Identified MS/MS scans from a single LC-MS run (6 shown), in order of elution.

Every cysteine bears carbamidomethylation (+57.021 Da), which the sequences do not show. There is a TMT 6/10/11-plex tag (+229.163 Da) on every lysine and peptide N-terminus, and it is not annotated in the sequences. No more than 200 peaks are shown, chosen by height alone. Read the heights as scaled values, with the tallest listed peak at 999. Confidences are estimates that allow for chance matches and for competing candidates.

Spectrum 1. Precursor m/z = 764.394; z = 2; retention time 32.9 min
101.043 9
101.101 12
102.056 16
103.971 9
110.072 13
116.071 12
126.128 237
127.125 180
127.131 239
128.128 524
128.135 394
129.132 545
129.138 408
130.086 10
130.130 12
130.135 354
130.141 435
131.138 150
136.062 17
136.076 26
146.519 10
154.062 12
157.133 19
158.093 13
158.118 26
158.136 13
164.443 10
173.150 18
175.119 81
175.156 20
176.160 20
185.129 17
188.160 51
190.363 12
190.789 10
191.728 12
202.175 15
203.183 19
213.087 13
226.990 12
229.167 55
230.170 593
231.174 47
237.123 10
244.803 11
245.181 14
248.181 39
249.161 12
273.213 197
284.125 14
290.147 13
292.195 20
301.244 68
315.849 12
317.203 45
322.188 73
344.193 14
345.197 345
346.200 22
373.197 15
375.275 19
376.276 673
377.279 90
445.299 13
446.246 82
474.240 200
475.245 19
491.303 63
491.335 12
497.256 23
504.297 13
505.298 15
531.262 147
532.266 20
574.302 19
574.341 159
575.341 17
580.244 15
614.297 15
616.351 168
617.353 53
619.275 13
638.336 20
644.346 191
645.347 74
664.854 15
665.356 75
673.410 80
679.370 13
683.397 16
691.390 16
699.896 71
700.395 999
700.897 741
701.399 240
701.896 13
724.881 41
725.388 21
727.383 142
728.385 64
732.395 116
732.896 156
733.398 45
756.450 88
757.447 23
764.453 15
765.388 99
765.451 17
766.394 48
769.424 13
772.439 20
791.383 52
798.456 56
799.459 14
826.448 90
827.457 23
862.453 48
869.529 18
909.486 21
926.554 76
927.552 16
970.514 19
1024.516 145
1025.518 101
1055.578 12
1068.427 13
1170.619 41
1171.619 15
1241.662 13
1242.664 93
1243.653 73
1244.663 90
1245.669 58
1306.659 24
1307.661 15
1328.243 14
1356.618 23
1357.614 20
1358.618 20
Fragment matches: 102.056 [imm(E)], 126.128 [reporter ion], 127.125 [reporter ion], 127.131 [reporter ion], 128.128 [reporter ion], 128.135 [reporter ion], 129.132 [reporter ion], 129.138 [reporter ion], 130.130 [reporter ion], 130.135 [reporter ion], 130.141 [reporter ion], 131.138 [reporter ion], 230.170 [tag ion], 231.174 [tag ion iso1], 317.203 [a1], 345.197 [b1], 346.200 [b1 iso1], 376.276 [y1], 377.279 [y1 iso1], 446.246 [a2], 474.240 [b2], 475.245 [b2 iso1], 491.303 [y2], 531.262 [b3], 532.266 [b3 iso1], 574.341 [y3-CH4SO], 575.341 [y3-CH4SO iso1], 616.351 [a4], 617.353 [a4 iso1], 638.336 [y3], 644.346 [b4], 645.347 [b4 iso1], 673.410 [y4-CH4SO], 727.383 [b5-CH4SO], 728.385 [b5-CH4SO iso1], 732.395 [precursor-CH4SO 2+], 732.896 [precursor-CH4SO 2+ iso1], 733.398 [precursor-CH4SO 2+ iso2], 791.383 [b5], 826.448 [b6-CH4SO], 827.457 [b6-CH4SO iso1]
What it could be: {"DEGLM[+15.9949]VM[+15.9949]DK": 0.99}
Chemical formula: C58[13C]8H112N12[15N]2O22S2
Share of listed intensity explained: 60%
Cleavages seen: 8 of 8
Precursor neutral mass: 1526.773 Da
Residues the ladder does not order: none

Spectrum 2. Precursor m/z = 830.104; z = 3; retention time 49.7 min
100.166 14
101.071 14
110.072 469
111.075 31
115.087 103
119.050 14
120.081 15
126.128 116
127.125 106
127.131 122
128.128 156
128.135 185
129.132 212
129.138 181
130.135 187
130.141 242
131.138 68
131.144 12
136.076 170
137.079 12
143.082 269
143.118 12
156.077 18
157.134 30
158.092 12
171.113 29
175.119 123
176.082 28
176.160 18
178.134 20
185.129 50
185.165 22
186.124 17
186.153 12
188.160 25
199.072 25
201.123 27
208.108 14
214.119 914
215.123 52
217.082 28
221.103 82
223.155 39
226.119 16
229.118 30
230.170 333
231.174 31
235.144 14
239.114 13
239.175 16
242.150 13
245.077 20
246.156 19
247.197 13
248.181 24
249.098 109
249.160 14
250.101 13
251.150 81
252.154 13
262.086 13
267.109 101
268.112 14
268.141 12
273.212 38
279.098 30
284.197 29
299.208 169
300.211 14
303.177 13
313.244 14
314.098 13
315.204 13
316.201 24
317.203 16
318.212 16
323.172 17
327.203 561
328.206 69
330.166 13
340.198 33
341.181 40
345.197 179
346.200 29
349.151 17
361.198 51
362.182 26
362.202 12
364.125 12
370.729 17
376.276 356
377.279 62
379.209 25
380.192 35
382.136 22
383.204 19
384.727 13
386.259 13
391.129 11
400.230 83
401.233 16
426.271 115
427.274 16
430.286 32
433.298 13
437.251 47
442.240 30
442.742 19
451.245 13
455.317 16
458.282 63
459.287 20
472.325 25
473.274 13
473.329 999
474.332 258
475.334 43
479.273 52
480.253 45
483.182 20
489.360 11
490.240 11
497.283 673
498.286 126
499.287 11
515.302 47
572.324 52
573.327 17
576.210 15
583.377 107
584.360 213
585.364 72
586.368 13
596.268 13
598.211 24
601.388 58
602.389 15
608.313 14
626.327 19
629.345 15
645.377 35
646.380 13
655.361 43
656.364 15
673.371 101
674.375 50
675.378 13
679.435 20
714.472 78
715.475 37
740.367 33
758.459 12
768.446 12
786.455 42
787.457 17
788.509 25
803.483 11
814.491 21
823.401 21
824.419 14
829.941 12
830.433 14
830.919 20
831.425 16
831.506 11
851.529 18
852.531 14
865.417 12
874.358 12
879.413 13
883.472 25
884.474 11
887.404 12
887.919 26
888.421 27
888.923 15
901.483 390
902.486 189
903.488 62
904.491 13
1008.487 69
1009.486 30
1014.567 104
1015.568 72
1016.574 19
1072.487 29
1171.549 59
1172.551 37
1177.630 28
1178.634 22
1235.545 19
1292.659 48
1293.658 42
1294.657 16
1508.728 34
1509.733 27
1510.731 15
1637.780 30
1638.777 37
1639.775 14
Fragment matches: 101.071 [imm(Q)], 110.072 [imm(H)], 111.075 [imm(H) iso1], 126.128 [reporter ion], 127.125 [reporter ion], 127.131 [reporter ion], 128.128 [reporter ion], 128.135 [reporter ion], 129.132 [reporter ion], 129.138 [reporter ion], 130.135 [reporter ion], 130.141 [reporter ion], 131.138 [reporter ion], 131.144 [reporter ion], 136.076 [imm(Y)], 137.079 [imm(Y) iso1], 143.118 [LG-CO internal], 171.113 [LG internal], 199.072 [DT-H2O internal], 201.123 [LD-CO internal], 217.082 [DT internal], 223.155 [HL-CO internal], 226.119 [QP internal], 229.118 [LD internal], 230.170 [tag ion], 231.174 [tag ion iso1], 239.114 [EH-CO internal], 242.150 [LQ internal], 245.077 [DE internal], 249.098 [EH-H2O internal], 250.101 [EH-H2O internal iso1], 251.150 [HL internal], 252.154 [HL internal iso1], 267.109 [EH internal], 268.112 [EH internal iso1], 279.098 [YD internal], 330.166 [TLD internal], 345.197 [b1], 346.200 [b1 iso1], 362.182 [EHL-H2O internal], 364.125 [DEH-H2O internal], 376.276 [y1], 377.279 [y1 iso1], 379.209 [HLQ internal], 380.192 [EHL internal], 382.136 [DEH internal], 426.271 [y5 2+], 430.286 [a2], 455.317 [y2-H2O], 458.282 [b2], 459.287 [b2 iso1], 473.329 [y2], 474.332 [y2 iso1], 475.334 [y2 iso2], 483.182 [TDEH internal], 515.302 [b3], 572.324 [b4], 573.327 [b4 iso1], 583.377 [y3-H2O], 584.360 [y3-NH3], 585.364 [y3-NH3 iso1], 586.368 [y3-NH3 iso2], 601.388 [y3], 602.389 [y3 iso1], 645.377 [a5], 646.380 [a5 iso1], 655.361 [b5-H2O], 656.364 [b5-H2O iso1], 673.371 [b5], 674.375 [b5 iso1], 675.378 [b5 iso2], 714.472 [y4], 715.475 [y4 iso1], 758.459 [a6], 768.446 [b6-H2O], 786.455 [b6], 787.457 [b6 iso1], 851.529 [y5], 852.531 [y5 iso1], 883.472 [b7-H2O], 884.474 [b7-H2O iso1], 887.919 [b14 2+], 888.421 [b14 2+ iso1], 888.923 [b14 2+ iso2], 901.483 [b7], 902.486 [b7 iso1], 903.488 [b7 iso2], 904.491 [b7 iso3], 1008.487 [b16 2+], 1014.567 [b8], 1015.568 [b8 iso1], 1016.574 [b8 iso2], 1177.630 [b9], 1178.634 [b9 iso1], 1292.659 [b10], 1293.658 [b10 iso1], 1294.657 [b10 iso2], 1508.728 [b12], 1509.733 [b12 iso1], 1510.731 [b12 iso2], 1637.780 [b13], 1638.777 [b13 iso1], 1639.775 [b13 iso2]
What it could be: {"DLGGTLDLYDTDEHLQPK": 0.99}
Chemical formula: C104[13C]8H176N24[15N]2O37
Share of listed intensity explained: 62%
Cleavages seen: 16 of 17
Precursor neutral mass: 2487.290 Da
Residues the ladder does not order: T11-D12

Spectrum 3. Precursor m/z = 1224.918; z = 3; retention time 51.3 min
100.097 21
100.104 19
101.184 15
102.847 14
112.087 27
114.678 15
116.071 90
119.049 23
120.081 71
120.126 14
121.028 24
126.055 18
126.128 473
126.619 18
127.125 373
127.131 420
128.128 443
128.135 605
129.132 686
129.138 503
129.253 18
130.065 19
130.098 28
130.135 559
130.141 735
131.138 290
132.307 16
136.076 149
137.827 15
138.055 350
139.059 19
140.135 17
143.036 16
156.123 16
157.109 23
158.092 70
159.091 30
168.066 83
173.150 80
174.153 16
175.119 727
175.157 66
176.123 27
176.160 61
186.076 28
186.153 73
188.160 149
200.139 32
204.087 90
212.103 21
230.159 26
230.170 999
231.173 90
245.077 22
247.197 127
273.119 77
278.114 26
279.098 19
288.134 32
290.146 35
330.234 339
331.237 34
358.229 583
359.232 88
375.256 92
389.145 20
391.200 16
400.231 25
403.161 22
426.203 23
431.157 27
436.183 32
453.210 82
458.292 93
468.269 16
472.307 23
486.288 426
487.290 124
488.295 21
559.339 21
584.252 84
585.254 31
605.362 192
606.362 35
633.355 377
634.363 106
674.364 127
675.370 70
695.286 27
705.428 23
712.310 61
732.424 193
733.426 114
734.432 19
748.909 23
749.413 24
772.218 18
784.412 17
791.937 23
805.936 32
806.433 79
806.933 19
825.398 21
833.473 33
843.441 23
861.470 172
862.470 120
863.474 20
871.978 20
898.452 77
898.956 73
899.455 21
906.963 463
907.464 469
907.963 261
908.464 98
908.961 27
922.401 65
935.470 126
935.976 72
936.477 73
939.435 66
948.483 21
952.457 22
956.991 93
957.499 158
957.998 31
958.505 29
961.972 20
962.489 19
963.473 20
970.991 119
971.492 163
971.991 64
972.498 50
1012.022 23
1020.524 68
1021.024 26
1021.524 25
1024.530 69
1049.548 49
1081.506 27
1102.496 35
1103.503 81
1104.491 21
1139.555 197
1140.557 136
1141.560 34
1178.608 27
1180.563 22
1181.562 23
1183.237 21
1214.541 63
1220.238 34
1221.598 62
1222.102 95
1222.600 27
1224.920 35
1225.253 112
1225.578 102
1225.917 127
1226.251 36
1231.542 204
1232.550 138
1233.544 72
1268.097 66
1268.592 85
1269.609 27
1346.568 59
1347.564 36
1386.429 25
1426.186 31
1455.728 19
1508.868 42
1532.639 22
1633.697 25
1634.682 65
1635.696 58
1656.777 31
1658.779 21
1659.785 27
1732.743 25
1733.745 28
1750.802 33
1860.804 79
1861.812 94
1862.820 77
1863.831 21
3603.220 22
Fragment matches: 112.087 [imm(R-NH3)], 120.081 [imm(F)], 126.128 [reporter ion], 127.125 [reporter ion], 127.131 [reporter ion], 128.128 [reporter ion], 128.135 [reporter ion], 129.132 [reporter ion], 129.138 [reporter ion], 130.135 [reporter ion], 130.141 [reporter ion], 131.138 [reporter ion], 136.076 [imm(Y)], 157.109 [y1-H2O], 158.092 [y1-NH3], 159.091 [imm(W)], 175.119 [y1], 176.123 [y1 iso1], 230.170 [tag ion], 231.173 [tag ion iso1], 245.077 [DE internal], 273.119 [y2-NH3], 278.114 [YN internal], 279.098 [YD internal], 288.134 [TW internal], 290.146 [y2], 330.234 [a1], 331.237 [a1 iso1], 358.229 [b1], 359.232 [b1 iso1], 391.200 [YNI internal], 403.161 [TWD internal], 431.157 [WDE internal], 436.183 [y3-NH3], 453.210 [y3], 458.292 [a2], 472.307 [KN internal], 486.288 [b2], 487.290 [b2 iso1], 488.295 [b2 iso2], 559.339 [KNS internal], 584.252 [y4], 585.254 [y4 iso1], 605.362 [a3], 606.362 [a3 iso1], 633.355 [b3], 634.363 [b3 iso1], 674.364 [DKNS internal], 675.370 [DKNS internal iso1], 695.286 [y5-NH3], 712.310 [y5], 732.424 [b4], 733.426 [b4 iso1], 734.432 [b4 iso2], 748.909 [b8 2+], 749.413 [b8 2+ iso1], 805.936 [b9 2+], 825.398 [y6], 833.473 [a5], 861.470 [b5], 862.470 [b5 iso1], 863.474 [b5 iso2], 898.452 [b11-NH3 2+], 898.956 [b11-NH3 2+ iso1], 899.455 [b11-NH3 2+ iso2], 906.963 [b11 2+], 907.464 [b11 2+ iso1], 907.963 [b11 2+ iso2], 908.464 [b11 2+ iso3], 922.401 [y7-NH3], 935.470 [b12 2+], 935.976 [b12 2+ iso1], 936.477 [b12 2+ iso2], 939.435 [y7], 970.991 [b13 2+], 971.492 [b13 2+ iso1], 971.991 [b13 2+ iso2], 972.498 [b13 2+ iso3], 1020.524 [b14 2+], 1021.024 [b14 2+ iso1], 1021.524 [b14 2+ iso2], 1024.530 [b6], 1102.496 [y8], 1139.555 [b7], 1140.557 [b7 iso1], 1141.560 [b7 iso2], 1221.598 [b17 2+], 1222.102 [b17 2+ iso1], 1222.600 [b17 2+ iso2], 1224.920 [precursor 3+], 1225.253 [precursor 3+ iso1], 1225.578 [precursor 3+ iso2], 1225.917 [precursor 3+ iso3], 1231.542 [y9], 1232.550 [y9 iso1], 1233.544 [y9 iso2], 1346.568 [y10], 1347.564 [y10 iso1], 1532.639 [y11], 1633.697 [y12]
What it could be: {"QQFVEYDKNSDGAVTWDEYNIQMYDR": 0.99}
Chemical formula: C157[13C]8H240N38[15N]2O53S
Share of listed intensity explained: 80%
Cleavages seen: 24 of 25
Precursor neutral mass: 3671.732 Da
Residues the ladder does not order: S10-D11

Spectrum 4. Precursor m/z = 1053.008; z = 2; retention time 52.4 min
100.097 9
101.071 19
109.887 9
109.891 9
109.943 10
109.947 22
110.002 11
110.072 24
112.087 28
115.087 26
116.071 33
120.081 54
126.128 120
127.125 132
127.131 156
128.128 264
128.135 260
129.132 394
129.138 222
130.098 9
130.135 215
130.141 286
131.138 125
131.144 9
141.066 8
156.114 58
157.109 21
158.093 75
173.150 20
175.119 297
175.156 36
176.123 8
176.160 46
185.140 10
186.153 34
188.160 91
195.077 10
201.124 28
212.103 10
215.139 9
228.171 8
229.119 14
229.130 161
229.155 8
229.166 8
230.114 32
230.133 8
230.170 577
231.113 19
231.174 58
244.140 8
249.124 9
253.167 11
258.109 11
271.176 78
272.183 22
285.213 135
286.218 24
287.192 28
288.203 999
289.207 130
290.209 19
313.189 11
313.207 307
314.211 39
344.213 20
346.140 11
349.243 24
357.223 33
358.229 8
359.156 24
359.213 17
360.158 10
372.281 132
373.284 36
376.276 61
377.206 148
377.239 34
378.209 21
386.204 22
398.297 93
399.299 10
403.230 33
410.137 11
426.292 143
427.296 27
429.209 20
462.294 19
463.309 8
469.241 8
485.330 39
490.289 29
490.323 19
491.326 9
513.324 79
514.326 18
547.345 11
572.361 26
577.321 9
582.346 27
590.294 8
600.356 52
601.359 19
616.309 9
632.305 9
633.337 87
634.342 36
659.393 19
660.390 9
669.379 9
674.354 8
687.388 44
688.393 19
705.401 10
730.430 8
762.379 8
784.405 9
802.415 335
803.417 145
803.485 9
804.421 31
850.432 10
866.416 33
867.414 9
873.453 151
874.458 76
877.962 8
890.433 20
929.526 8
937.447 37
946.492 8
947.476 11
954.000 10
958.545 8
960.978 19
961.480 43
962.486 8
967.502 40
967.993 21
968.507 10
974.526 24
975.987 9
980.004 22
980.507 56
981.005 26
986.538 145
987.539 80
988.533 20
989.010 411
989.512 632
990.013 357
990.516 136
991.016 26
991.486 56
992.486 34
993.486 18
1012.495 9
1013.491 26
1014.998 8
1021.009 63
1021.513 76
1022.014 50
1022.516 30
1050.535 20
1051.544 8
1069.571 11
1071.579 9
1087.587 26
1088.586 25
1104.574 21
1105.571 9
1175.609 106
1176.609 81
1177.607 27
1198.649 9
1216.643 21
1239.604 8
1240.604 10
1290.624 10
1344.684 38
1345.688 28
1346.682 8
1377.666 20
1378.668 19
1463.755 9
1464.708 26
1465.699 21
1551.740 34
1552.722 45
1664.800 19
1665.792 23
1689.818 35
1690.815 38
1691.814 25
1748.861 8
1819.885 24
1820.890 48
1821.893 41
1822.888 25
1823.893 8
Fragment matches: 101.071 [imm(Q)], 112.087 [imm(R-NH3)], 120.081 [imm(F)], 126.128 [reporter ion], 127.125 [reporter ion], 127.131 [reporter ion], 128.128 [reporter ion], 128.135 [reporter ion], 129.132 [reporter ion], 129.138 [reporter ion], 130.135 [reporter ion], 130.141 [reporter ion], 131.138 [reporter ion], 131.144 [reporter ion], 157.109 [y1-H2O], 158.093 [y1-NH3], 175.119 [y1], 176.123 [y1 iso1], 230.170 [tag ion], 231.174 [tag ion iso1], 271.176 [y2-NH3], 288.203 [y2], 289.207 [y2 iso1], 290.209 [y2 iso2], 359.156 [TQE internal], 360.158 [TQE internal iso1], 377.206 [b1], 378.209 [b1 iso1], 386.204 [y3-NH3], 403.230 [y3], 410.137 [FM[+15.9949]D internal], 426.292 [b2-CH4SO], 427.296 [b2-CH4SO iso1], 462.294 [a2], 490.289 [b2], 513.324 [b3-CH4SO], 514.326 [b3-CH4SO iso1], 577.321 [b3], 600.356 [b4-CH4SO], 601.359 [b4-CH4SO iso1], 633.337 [y5-CH4SO], 634.342 [y5-CH4SO iso1], 687.388 [b5-CH4SO], 688.393 [b5-CH4SO iso1], 762.379 [y6-CH4SO], 802.415 [b6-CH4SO], 803.417 [b6-CH4SO iso1], 804.421 [b6-CH4SO iso2], 866.416 [b6], 867.414 [b6 iso1], 873.453 [b7-CH4SO], 874.458 [b7-CH4SO iso1], 890.433 [y7-CH4SO], 937.447 [b7], 986.538 [b8-CH4SO], 987.539 [b8-CH4SO iso1], 988.533 [b8-CH4SO iso2], 991.486 [y8-CH4SO], 992.486 [y8-CH4SO iso1], 993.486 [y8-CH4SO iso2], 1021.009 [precursor-CH4SO 2+], 1021.513 [precursor-CH4SO 2+ iso1], 1022.014 [precursor-CH4SO 2+ iso2], 1022.516 [precursor-CH4SO 2+ iso3], 1050.535 [b8], 1051.544 [b8 iso1], 1087.587 [b9-CH4SO], 1088.586 [b9-CH4SO iso1], 1104.574 [y9-CH4SO], 1105.571 [y9-CH4SO iso1], 1175.609 [y10-CH4SO], 1176.609 [y10-CH4SO iso1], 1177.607 [y10-CH4SO iso2], 1239.604 [y10], 1240.604 [y10 iso1], 1344.684 [b11-CH4SO], 1345.688 [b11-CH4SO iso1], 1346.682 [b11-CH4SO iso2], 1377.666 [y12-CH4SO], 1378.668 [y12-CH4SO iso1]
What it could be: {"M[+15.9949]ISSSDAITQEFM[+15.9949]DLR": 0.99}
Chemical formula: C85[13C]4H146N21[15N]O32S2
Share of listed intensity explained: 61%
Cleavages seen: 9 of 15
Precursor neutral mass: 2104.001 Da
Residues the ladder does not order: S4-D6, T9-M13

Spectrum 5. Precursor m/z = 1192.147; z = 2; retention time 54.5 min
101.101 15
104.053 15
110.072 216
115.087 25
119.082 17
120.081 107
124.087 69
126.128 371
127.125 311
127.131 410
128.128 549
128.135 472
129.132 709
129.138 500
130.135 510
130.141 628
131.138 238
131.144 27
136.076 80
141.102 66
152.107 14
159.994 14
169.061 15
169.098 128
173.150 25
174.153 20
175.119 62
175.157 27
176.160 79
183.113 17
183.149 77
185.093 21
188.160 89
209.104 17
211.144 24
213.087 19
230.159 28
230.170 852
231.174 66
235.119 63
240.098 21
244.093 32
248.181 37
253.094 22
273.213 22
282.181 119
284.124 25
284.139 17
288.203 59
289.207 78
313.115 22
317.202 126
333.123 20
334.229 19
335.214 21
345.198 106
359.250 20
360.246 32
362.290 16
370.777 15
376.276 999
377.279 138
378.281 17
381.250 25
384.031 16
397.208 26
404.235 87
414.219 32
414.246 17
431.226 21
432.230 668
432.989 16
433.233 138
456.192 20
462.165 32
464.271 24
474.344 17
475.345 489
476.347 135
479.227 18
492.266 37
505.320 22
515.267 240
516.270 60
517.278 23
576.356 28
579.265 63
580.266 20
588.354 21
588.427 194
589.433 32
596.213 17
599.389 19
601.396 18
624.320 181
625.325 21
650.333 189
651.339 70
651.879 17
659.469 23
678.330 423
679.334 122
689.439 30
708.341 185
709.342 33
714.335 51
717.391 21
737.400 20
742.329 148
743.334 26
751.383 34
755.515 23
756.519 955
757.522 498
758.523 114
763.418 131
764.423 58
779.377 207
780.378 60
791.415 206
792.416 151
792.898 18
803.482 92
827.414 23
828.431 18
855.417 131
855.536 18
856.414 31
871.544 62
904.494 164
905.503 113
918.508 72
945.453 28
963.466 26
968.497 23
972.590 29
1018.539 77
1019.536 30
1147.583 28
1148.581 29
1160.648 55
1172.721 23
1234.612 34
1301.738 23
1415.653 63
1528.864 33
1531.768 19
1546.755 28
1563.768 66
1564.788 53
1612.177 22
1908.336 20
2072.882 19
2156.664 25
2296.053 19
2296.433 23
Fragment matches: 104.053 [imm(M)], 126.128 [reporter ion], 127.125 [reporter ion], 127.131 [reporter ion], 128.128 [reporter ion], 128.135 [reporter ion], 129.132 [reporter ion], 129.138 [reporter ion], 130.135 [reporter ion], 130.141 [reporter ion], 131.138 [reporter ion], 131.144 [reporter ion], 136.076 [imm(Y)], 141.102 [PA-CO internal], 169.098 [PA internal], 185.093 [DP-CO internal], 213.087 [DP internal], 230.170 [tag ion], 231.174 [tag ion iso1], 244.093 [NE internal], 282.181 [PAI internal], 284.124 [DPA internal], 289.207 [a1], 317.202 [b1], 359.250 [y1-NH3], 376.276 [y1], 377.279 [y1 iso1], 378.281 [y1 iso2], 381.250 [PAIV internal], 397.208 [DPAI internal], 404.235 [a2], 414.219 [b2-H2O], 432.230 [b2], 433.233 [b2 iso1], 475.345 [y2], 476.347 [y2 iso1], 515.267 [b3-CH4SO], 516.270 [b3-CH4SO iso1], 517.278 [b3-CH4SO iso2], 579.265 [b3], 580.266 [b3 iso1], 588.427 [y3], 589.433 [y3 iso1], 659.469 [y4], 678.330 [b4-CH4SO], 679.334 [b4-CH4SO iso1], 714.335 [a4], 742.329 [b4], 743.334 [b4 iso1], 756.519 [y5], 757.522 [y5 iso1], 758.523 [y5 iso2], 791.415 [b5-CH4SO], 792.416 [b5-CH4SO iso1], 827.414 [a5], 855.417 [b5], 856.414 [b5 iso1], 871.544 [y6], 904.494 [b6-CH4SO], 905.503 [b6-CH4SO iso1], 968.497 [b6], 972.590 [y7], 1018.539 [b7-CH4SO], 1019.536 [b7-CH4SO iso1], 1147.583 [b8-CH4SO], 1148.581 [b8-CH4SO iso1], 1172.721 [y9], 1234.612 [b9-CH4SO], 1563.768 [b12-CH4SO]
What it could be: {"SDM[+15.9949]YILNESLTDPAIVK": 0.99}
Chemical formula: C100[13C]8H177N21[15N]2O34S
Share of listed intensity explained: 78%
Cleavages seen: 14 of 16
Precursor neutral mass: 2382.279 Da
Residues the ladder does not order: N7-E8, S9-L10

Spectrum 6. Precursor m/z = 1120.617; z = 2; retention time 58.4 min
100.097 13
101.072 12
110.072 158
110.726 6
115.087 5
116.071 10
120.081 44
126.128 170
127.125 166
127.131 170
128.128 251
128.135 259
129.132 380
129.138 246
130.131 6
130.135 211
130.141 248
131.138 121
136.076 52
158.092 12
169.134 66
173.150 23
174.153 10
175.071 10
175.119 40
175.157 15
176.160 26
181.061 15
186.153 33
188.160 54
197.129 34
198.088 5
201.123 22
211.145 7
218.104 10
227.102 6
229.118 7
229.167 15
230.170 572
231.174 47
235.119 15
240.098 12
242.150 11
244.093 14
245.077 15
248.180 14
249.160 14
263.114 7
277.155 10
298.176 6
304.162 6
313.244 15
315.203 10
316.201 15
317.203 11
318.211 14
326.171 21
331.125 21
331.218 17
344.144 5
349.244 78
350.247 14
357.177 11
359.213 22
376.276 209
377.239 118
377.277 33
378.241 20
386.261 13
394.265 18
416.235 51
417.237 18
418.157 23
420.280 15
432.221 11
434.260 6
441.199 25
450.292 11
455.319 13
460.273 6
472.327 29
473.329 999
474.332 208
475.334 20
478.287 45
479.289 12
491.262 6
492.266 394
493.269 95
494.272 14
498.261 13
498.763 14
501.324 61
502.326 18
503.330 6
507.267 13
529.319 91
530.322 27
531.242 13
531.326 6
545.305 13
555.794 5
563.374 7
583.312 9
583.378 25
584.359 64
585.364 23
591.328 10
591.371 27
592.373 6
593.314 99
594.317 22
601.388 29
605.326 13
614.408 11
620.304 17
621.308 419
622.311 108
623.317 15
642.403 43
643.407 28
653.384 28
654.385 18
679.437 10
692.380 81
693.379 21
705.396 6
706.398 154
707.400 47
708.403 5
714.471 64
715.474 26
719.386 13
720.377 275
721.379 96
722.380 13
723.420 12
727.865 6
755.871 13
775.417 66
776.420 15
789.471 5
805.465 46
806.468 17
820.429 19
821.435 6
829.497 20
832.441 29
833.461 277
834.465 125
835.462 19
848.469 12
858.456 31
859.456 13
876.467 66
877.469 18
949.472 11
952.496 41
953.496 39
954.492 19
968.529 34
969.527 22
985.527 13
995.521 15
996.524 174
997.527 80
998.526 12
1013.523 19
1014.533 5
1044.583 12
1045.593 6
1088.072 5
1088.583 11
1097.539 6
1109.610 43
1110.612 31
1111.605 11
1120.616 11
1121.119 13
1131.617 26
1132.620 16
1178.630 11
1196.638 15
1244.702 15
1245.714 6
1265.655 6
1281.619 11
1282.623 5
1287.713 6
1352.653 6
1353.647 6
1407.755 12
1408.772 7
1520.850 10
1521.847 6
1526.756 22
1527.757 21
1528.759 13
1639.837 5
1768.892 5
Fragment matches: 101.072 [imm(Q)], 120.081 [imm(F)], 126.128 [reporter ion], 127.125 [reporter ion], 127.131 [reporter ion], 128.128 [reporter ion], 128.135 [reporter ion], 129.132 [reporter ion], 129.138 [reporter ion], 130.131 [reporter ion], 130.135 [reporter ion], 130.141 [reporter ion], 131.138 [reporter ion], 136.076 [imm(Y)], 175.071 [SS internal], 201.123 [LS internal], 229.118 [EV internal], 230.170 [tag ion], 231.174 [tag ion iso1], 242.150 [LQ internal], 244.093 [QD internal], 245.077 [DE internal], 249.160 [LY-CO internal], 277.155 [LY internal], 331.125 [SQD internal], 344.144 [DEV internal], 349.244 [a1], 350.247 [a1 iso1], 357.177 [QDL internal], 376.276 [y1], 377.239 [b1], 377.277 [y1 iso1], 378.241 [b1 iso1], 418.157 [SSQD internal], 455.319 [y2-H2O], 473.329 [y2], 474.332 [y2 iso1], 475.334 [y2 iso2], 492.266 [b2], 493.269 [b2 iso1], 494.272 [b2 iso2], 583.378 [y3-H2O], 584.359 [y3-NH3], 585.364 [y3-NH3 iso1], 593.314 [a3], 594.317 [a3 iso1], 601.388 [y3], 621.308 [b3], 622.311 [b3 iso1], 623.317 [b3 iso2], 692.380 [a4], 693.379 [a4 iso1], 714.471 [y4], 715.474 [y4 iso1], 720.377 [b4], 721.379 [b4 iso1], 722.380 [b4 iso2], 805.465 [a5], 806.468 [a5 iso1], 829.497 [y5], 833.461 [b5], 834.465 [b5 iso1], 835.462 [b5 iso2], 968.529 [a6], 969.527 [a6 iso1], 996.524 [b6], 997.527 [b6 iso1], 998.526 [b6 iso2], 1044.583 [y7], 1045.593 [y7 iso1], 1109.610 [b7], 1110.612 [b7 iso1], 1111.605 [b7 iso2], 1120.616 [precursor 2+], 1121.119 [precursor 2+ iso1], 1131.617 [y8], 1132.620 [y8 iso1], 1178.630 [b8-H2O], 1196.638 [b8], 1244.702 [y9], 1245.714 [y9 iso1], 1265.655 [b9-H2O], 1407.755 [y10], 1520.850 [y11], 1521.847 [y11 iso1], 1526.756 [b11], 1527.757 [b11 iso1], 1528.759 [b11 iso2], 1639.837 [b12]
What it could be: {"FDEVLYLSSQDLQPK": 0.99}
Chemical formula: C97[13C]8H164N20[15N]2O31
Share of listed intensity explained: 77%
Cleavages seen: 13 of 14
Precursor neutral mass: 2239.219 Da
Residues the ladder does not order: S9-Q10

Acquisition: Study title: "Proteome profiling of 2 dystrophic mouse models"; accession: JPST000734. The biological source of the sample is Mus musculus. Sample details: strain: C57BL/6 background; material: tibialis anterior muscle; health: mixed: healthy and Duchenne muscular dystrophy models; multiplexed genotypes: wild type, mdx, mdx52 (3 mice each); fraction: IEF fraction 15. Proteins were cut into peptides with trypsin. Acquired on Q Exactive with HCD.